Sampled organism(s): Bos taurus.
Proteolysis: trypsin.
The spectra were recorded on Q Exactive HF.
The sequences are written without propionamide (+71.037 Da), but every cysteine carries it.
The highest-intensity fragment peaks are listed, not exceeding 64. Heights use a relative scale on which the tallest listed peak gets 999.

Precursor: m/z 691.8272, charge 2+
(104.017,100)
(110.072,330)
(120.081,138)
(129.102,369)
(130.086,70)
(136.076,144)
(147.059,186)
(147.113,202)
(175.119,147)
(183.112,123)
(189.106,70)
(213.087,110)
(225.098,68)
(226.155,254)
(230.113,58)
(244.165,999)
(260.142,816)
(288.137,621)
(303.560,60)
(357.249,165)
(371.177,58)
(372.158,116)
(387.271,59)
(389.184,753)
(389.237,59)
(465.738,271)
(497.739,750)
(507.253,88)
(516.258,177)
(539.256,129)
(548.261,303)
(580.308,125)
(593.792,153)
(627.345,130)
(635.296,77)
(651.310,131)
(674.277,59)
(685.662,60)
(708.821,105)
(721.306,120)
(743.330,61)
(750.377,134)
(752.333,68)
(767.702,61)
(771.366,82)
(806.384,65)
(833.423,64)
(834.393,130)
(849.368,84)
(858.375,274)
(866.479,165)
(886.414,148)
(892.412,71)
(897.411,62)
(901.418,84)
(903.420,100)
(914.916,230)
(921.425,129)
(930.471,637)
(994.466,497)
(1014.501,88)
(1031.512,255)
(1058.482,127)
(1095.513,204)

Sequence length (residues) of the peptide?
It contains 11 residues.

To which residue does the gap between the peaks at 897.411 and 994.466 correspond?
Spacing 97.055 -> proline (P), residue mass 97.053.

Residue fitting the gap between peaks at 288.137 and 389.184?
Observed difference: 101.047. Matching residue: threonine (T). Residue mass: 101.048.

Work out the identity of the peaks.
175.119 = y1 +R | 387.271 = y3 +VI | 750.377 = y6 +M(ox)SE | 897.411 = y7 +M(ox) | 994.466 = y8 +P | 497.739 = y8++ | 1095.513 = y9 +T | 548.261 = y9++ | 288.137 = b2 +CL | 389.184 = b3 +T | 930.471 = y8-CH4SO | 465.738 = y8-CH4SO++ | 1031.512 = y9-CH4SO | 516.258 = y9-CH4SO++ | 539.256 = y9-H2O++ | 371.177 = b3-H2O | 147.059 = a1 | 260.142 = a2

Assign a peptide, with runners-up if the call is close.
1. CLTPM(ox)M(ox)SEVIR: 99%